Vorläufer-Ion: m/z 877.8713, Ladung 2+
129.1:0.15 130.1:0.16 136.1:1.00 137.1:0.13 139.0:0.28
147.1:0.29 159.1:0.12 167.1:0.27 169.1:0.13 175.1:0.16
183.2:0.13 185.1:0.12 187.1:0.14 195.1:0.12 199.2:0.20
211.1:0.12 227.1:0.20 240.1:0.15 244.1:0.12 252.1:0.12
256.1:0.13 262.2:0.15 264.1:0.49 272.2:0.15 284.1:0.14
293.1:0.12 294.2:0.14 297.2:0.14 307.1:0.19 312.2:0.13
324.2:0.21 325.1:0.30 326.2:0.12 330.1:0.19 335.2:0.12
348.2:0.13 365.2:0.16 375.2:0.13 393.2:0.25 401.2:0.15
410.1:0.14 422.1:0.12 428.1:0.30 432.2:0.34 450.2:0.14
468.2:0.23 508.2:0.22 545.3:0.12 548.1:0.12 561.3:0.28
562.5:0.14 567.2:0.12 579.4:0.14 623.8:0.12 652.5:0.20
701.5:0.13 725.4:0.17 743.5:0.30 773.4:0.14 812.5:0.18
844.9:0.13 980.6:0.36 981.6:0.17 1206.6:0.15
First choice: DAS(ph)PPEPAS(ph)PTIGLDK
Estimated probability: 0.95
PTMs: phosphorylation on S3 and phosphorylation on S9 | Elemental formula: C69H113N17O32P2 | Calculated monoisotopic mass: 1753.7213 Da | Matched intensity: 30% | Cleavages seen: 9 of 15 | Organism: Mus musculus | Residues whose order the peaks leave open: D1-A2, E6-S9, P10-T11
Identified fragments: 129.1 is y1-H2O; 130.1 is y1-NH3; 147.1 is y1; 159.1 is a2; 169.1 is b2-H2O; 187.1 is b2; 244.1 is y2-H2O; 256.1 is b3-H3PO4; 262.2 is y2; 375.2 is y3; 432.2 is y4; 450.2 is b5-H3PO4; 545.3 is y5; 548.1 is b5; 579.4 is b6-H3PO4; 701.5 is y13++; 725.4 is y7-H2O; 743.5 is y7; 812.5 is y8-H3PO4; 980.6 is y10-H3PO4; 1206.6 is y12-H3PO4

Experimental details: Organism(s): Mus musculus. Spectra were acquired on Orbitrap Fusion Lumos. MS2 resolution: low (0.5 m/z tolerance).